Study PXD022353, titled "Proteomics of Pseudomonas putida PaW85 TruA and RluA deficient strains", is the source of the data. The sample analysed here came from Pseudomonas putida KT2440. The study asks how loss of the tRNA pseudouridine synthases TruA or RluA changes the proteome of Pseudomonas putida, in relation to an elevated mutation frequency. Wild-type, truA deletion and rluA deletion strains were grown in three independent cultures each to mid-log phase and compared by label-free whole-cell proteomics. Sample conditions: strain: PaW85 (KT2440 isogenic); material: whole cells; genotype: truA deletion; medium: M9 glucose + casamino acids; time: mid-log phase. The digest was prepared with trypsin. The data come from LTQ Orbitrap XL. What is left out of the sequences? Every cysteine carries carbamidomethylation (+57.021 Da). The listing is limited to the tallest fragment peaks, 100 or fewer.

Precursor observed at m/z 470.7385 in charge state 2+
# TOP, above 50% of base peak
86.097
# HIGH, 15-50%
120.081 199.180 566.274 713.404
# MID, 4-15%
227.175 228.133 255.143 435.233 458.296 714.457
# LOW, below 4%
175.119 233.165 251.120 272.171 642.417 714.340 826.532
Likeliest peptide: GGLFMYPR (prob. 99%)
Modified residues: none; Chemical formula: C44H65N11O10S; Theoretical neutral mass: 939.4637 Da; Matched intensity: 60%; Cleavages seen: 5 of 7; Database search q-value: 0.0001; From protein: Fructose-1,6-bisphosphatase class 1 (fbp, Q88CY9); Position in protein: 260-267; Neutral mass: 939.462 Da; Order not shown by the fragments: G1-L3
Annotated peaks: 86.097 immonium L/I | 120.081 immonium F | 175.119 y1 | 228.133 b3 | 255.143 y2-NH3 | 272.171 y2 | 435.233 y3 | 566.274 y4